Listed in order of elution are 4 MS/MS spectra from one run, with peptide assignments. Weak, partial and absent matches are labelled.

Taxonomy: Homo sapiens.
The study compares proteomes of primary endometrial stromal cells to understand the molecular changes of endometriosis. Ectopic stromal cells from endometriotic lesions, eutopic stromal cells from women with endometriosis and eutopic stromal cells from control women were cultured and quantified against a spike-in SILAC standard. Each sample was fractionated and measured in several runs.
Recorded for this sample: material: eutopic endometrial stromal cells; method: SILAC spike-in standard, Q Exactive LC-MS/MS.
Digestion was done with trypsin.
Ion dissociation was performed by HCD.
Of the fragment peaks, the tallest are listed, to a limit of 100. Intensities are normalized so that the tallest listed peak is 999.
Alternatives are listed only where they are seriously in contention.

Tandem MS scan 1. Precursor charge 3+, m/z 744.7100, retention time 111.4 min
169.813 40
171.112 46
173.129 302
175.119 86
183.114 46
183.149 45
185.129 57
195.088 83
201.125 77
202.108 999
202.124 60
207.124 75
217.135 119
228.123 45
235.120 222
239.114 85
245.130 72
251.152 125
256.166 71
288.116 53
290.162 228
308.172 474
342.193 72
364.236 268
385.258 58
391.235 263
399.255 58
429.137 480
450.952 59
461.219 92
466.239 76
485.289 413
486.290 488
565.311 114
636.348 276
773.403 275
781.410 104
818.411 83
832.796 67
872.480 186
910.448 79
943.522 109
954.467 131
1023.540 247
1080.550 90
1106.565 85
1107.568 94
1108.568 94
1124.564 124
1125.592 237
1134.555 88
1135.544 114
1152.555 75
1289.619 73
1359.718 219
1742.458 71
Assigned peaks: b2 171.112 | y1 175.119 | b4-H2O(2+) 202.124 | b3-H2O 290.162 | b3 308.172 | y3 466.239 | y4 565.311 | y5 636.348 | y6 773.403 | y7 872.480 | y8 943.522 | y19(2+) 1080.550 | y9 1106.565 | b11-H2O 1107.568 | b11-NH3 1108.568 | b11 1125.592 | y12 1359.718
Peptide call: AVHLQGHEGPVYAVHAVYQR at M+1
Match confidence: 50%
Also possible: AVHLQ[+0.9840]GHEGPVYAVHAVYQR - 35%
Either deamidation, or the instrument picked a heavier isotope.
Protein match: Elongator complex protein 2 (ELP2, Q6IA86)

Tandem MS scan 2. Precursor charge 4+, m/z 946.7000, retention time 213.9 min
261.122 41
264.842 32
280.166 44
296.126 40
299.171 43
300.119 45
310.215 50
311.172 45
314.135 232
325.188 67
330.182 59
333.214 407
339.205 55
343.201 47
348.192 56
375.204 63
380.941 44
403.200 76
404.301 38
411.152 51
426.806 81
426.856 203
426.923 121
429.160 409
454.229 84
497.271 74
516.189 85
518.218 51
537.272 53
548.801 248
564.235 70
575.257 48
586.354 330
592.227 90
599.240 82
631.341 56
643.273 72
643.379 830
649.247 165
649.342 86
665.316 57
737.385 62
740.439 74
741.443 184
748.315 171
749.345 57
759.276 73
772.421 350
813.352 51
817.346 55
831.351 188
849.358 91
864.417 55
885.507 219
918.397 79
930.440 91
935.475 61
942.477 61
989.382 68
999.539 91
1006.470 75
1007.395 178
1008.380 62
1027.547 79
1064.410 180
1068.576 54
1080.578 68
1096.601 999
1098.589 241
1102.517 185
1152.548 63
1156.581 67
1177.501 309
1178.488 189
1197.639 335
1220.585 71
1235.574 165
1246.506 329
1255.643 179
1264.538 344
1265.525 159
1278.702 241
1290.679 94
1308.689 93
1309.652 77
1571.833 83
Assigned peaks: internal PDT-H2O 296.126 | b6(2+) 300.119 | internal GPGV 311.172 | internal PDT 314.135 | internal PNL 325.188 | internal TVF-H2O 330.182 | y3 333.214 | internal GVSV 343.201 | internal TVF 348.192 | internal FVQ 375.204 | internal PDTD 429.160 | internal PNLE 454.229 | y11(2+) 548.801 | y6 586.354 | internal PDTDY 592.227 | b6 599.240 | y7 643.379 | internal PDTDYG 649.247 | b7 759.276 | y8 772.421 | y9 885.507 | b9-H2O 989.382 | y10 999.539 | b9 1007.395 | b10 1064.410 | y11 1096.601 | b11 1177.501 | y12 1197.639 | b12-H2O 1246.506 | b12 1264.538 | y13-NH3 1308.689 | y15 1571.833
Peptide call: GSETSHC[+57.0215]FTGLSPDTDYGVTVFVQTPNLEGPGVSVK at M+1
Match confidence: 80%
Also possible: GSETSHC[+57.0215]FTGLSPDTDYGVTVFVQ[+0.9840]TPNLEGPGVSVK - 10%
Either deamidation, or the instrument picked a heavier isotope.
Protein match: Collagen alpha-1(XII) chain (COL12A1, Q99715)

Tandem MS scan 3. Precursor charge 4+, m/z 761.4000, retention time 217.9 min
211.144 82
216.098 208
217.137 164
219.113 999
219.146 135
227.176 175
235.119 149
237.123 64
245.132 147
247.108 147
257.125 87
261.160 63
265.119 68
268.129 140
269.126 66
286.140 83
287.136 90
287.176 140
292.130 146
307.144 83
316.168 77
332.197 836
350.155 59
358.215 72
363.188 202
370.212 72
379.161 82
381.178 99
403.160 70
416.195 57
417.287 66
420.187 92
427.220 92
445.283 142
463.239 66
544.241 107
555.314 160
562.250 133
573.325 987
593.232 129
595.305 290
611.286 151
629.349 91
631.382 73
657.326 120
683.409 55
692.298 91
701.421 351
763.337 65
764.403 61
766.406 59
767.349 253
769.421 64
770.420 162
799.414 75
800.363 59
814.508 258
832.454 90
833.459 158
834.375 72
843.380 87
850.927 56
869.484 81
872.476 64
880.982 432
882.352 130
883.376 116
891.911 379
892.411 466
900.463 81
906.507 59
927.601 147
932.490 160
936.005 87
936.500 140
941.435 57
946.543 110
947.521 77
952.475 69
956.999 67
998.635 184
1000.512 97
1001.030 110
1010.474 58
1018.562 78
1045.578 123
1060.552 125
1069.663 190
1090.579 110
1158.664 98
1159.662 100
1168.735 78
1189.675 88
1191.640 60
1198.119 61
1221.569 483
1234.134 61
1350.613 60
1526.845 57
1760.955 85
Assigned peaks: internal PI 211.144 | internal SQ 216.098 | internal LM-CO 217.137 | b2 219.113 | internal LL 227.176 | internal PH 235.119 | internal LM 245.132 | internal QQ 257.125 | internal FL 261.160 | internal ASQ-H2O 269.126 | internal DVA 286.140 | internal ASQ 287.136 | internal QY 292.130 | internal LMA 316.168 | b3 332.197 | internal LLM 358.215 | y3 363.188 | internal SQY 379.161 | a4 417.287 | internal QYQ 420.187 | internal PISE 427.220 | b4 445.283 | y5 573.325 | internal PHEND 593.232 | b6-H2O 629.349 | y6-H2O 683.409 | internal PHENDV 692.298 | y6 701.421 | y7 814.508 | y15(2+) 832.454 | y16-NH3(2+) 872.476 | y16(2+) 880.982 | y17-H2O(2+) 936.005 | y17-NH3(2+) 936.500 | y9 998.635 | y10 1069.663 | y19(2+) 1090.579 | y11 1168.735 | y21(2+) 1198.119 | y14 1526.845 | y16 1760.955
Peptide call: AFLLMASQYQQPHENDVAALLKPISEK at M+1
Match confidence: 90%
Cleavages seen: 15 of 26; Protein match: Adenylyl cyclase-associated protein 2 (CAP2, P40123)

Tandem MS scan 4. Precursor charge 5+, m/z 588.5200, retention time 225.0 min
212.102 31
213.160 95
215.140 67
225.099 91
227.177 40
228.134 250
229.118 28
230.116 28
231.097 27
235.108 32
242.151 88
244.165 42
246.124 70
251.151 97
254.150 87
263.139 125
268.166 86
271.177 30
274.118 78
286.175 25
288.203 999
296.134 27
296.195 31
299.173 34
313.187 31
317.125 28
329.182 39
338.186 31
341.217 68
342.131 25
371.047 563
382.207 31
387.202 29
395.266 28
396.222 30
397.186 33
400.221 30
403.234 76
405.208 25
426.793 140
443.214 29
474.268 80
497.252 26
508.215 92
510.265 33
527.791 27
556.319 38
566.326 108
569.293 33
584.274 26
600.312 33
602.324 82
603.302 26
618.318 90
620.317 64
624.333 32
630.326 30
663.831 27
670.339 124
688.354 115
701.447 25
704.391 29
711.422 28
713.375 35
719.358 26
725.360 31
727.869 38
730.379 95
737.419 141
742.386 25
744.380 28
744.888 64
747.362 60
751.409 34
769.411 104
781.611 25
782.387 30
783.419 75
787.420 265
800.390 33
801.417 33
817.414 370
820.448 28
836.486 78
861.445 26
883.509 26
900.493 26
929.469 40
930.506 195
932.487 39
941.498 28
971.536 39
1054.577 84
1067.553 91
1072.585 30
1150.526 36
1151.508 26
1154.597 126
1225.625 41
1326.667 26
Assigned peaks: internal VL 213.160 | internal SH 225.099 | internal VQ 228.134 | internal DL 229.118 | internal ET 231.097 | internal LQ 242.151 | internal HL 251.151 | internal LAT-H2O 268.166 | y2-NH3 271.177 | internal LAT 286.175 | y2 288.203 | internal ASH 296.134 | internal VQA 299.173 | internal QAL 313.187 | internal TVQ 329.182 | internal ATVQ 400.221 | y3 403.234 | y4 474.268 | b10-H2O(2+) 527.791 | b5-H2O 569.293 | y5 602.324 | y12(2+) 663.831 | b6-H2O 670.339 | b6 688.354 | y13-NH3(2+) 719.358 | y13(2+) 727.869 | y6 730.379 | b7-H2O 769.411 | b7 787.420 | y7-NH3 800.390 | y7 817.414 | b8 900.493 | y8 930.506 | b9 971.536 | b10-H2O 1054.577 | y9 1067.553 | b10 1072.585 | y10 1154.597 | y11 1225.625 | y12 1326.667
Peptide call: LSKEETVLATVQALQTASHLSQQADLR at M+1
Match confidence: 90%
Cleavages seen: 17 of 26; Protein match: Dolichyl-diphosphooligosaccharide--protein glycosyltransferase subunit 2 (RPN2, P04844)